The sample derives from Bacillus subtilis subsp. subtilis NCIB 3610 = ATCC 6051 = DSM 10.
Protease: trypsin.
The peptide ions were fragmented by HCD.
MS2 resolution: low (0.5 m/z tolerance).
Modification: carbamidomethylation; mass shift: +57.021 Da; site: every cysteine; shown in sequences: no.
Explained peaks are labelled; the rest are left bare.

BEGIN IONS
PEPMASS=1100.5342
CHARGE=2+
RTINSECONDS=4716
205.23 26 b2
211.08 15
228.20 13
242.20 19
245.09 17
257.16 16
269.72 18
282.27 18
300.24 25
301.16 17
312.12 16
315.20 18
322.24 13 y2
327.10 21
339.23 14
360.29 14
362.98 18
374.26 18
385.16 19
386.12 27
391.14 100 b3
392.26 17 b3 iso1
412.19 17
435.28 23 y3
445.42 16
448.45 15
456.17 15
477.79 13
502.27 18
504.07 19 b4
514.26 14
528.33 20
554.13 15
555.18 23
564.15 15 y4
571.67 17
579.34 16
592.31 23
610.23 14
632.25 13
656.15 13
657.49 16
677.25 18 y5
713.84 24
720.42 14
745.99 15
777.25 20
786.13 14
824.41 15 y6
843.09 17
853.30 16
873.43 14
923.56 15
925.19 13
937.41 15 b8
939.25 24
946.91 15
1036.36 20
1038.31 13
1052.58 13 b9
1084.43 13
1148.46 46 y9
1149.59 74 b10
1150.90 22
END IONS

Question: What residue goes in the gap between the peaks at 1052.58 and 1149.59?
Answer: The gap amounts to 97.01; the matching residue is proline (P) at residue mass 97.05.

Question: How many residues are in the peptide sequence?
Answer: The peptide is 18 residues long.

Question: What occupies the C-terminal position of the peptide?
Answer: R = arginine.

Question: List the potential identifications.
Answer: M[Oxidation]GWLGDFNDPINFLELFR
Posterior probability: 99%

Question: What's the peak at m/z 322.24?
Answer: That's y2 at m/z 322.24, in other words the last 2 residues (FR), charge 1+.

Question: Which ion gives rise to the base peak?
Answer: The peak at m/z 391.14 belongs to b3, i.e. the first 3 residues (MGW), charge 1+.

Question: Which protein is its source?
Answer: Oligopeptide-binding protein OppA (oppA, P24141), residues 444 to 461.